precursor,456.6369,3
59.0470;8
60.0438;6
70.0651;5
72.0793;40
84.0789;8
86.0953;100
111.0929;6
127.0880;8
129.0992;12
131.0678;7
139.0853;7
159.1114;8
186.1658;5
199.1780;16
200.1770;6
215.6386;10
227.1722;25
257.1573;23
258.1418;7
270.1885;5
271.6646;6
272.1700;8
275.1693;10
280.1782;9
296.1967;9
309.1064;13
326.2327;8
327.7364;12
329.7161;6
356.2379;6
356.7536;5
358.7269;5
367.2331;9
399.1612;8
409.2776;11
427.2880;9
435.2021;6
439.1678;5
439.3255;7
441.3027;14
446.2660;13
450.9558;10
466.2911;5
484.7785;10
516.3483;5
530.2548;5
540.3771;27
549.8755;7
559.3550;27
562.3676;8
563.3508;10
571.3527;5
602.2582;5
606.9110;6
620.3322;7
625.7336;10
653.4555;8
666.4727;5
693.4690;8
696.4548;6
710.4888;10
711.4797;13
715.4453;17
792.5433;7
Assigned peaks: {"275.1693": "y2 +QK", "446.2660": "y3 +K[Carbamyl]", "559.3550": "y4 +L", "280.1782": "y4++", "329.7161": "y5++ +V", "715.4453": "y6 +G", "227.1722": "b2 +IL", "427.2880": "b4 +VT", "540.3771": "b5 +L", "653.4555": "b6 +L", "710.4888": "b7 +G", "257.1573": "y2-H2O", "258.1418": "y2-NH3", "271.6646": "y4-NH3++", "562.3676": "y10-H2O++", "409.2776": "b4-H2O", "199.1780": "a2", "450.9558": "parent-NH3+++", "72.0793": "imm V", "84.0789": "imm K-NH3", "86.0953": "imm L/I"}
Shortlist:
- ILVTLLGVLK[Carbamyl]QK (45%)
- ILVTLIGVLK[Carbamyl]QK (45%)
Observed mass: 1366.889 Da

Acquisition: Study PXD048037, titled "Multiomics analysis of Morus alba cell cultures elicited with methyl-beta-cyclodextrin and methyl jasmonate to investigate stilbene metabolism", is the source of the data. Sample source (organism): Morus alba. Morus alba cell suspension cultures were elicited with methyl-beta-cyclodextrin plus methyl jasmonate to study stilbene biosynthesis. Elicited and control cultures were sampled over a time course, and label-free proteomics was run at 24, 48 and 72 hours alongside RNA-seq used to reannotate the genome. Digestion enzyme: trypsin. Spectra from 6550 iFunnel Q-TOF LC/MS, fragmentation method CID.